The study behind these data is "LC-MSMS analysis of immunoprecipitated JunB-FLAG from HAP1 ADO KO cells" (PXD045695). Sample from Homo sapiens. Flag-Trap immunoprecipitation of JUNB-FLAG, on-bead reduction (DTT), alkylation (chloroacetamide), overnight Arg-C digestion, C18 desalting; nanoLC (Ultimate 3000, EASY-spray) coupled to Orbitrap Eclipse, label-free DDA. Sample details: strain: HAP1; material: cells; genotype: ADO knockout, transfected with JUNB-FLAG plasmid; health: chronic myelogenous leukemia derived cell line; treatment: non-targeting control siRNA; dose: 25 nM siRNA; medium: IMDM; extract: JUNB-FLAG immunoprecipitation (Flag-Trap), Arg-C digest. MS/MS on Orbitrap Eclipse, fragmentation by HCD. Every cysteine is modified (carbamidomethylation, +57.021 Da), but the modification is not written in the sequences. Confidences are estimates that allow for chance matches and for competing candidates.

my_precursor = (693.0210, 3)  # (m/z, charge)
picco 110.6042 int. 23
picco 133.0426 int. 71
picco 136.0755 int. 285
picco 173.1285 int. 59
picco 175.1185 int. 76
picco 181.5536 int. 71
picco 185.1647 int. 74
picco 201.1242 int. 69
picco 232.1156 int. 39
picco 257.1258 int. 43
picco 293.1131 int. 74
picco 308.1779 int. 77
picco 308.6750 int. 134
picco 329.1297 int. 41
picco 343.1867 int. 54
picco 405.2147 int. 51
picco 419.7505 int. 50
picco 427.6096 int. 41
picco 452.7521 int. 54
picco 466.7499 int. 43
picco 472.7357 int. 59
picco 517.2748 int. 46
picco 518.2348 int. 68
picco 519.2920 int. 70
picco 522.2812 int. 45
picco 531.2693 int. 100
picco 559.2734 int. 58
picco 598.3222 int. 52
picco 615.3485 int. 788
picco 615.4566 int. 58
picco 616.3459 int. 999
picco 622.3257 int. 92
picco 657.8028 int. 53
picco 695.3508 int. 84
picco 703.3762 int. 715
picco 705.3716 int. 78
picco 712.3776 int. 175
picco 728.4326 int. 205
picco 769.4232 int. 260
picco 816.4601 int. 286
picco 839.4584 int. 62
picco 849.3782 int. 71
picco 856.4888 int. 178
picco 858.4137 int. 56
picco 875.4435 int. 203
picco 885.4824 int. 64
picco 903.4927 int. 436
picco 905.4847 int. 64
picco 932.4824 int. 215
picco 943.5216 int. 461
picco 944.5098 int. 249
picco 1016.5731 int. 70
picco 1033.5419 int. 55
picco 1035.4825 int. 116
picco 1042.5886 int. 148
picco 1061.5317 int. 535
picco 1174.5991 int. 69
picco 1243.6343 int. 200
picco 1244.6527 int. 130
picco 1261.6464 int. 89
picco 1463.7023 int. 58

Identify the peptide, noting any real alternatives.
QQRDLAYCVSQLPLTER
Probability: 99%

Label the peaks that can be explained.
133.0426 imm(C(cam)), 136.0755 imm(Y), 175.1185 y1, 257.1258 b2, 308.1779 y5^2+, 405.2147 y3, 419.7505 y7-H2O^2+, 518.2348 b8^2+, 598.3222 y5-NH3, 615.3485 y5, 695.3508 b6-NH3, 712.3776 b6, 728.4326 y6, 839.4584 y7-NH3, 856.4888 y7, 858.4137 b7-NH3, 875.4435 b7, 943.5216 y8, 1035.4825 b8, 1042.5886 y9

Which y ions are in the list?
y1, y3, y5, y6, y7, y8 and y9.

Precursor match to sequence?
A theoretical m/z of 693.0214 puts the error at -0.5 ppm.

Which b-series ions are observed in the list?
b2, b6, b7 and b8.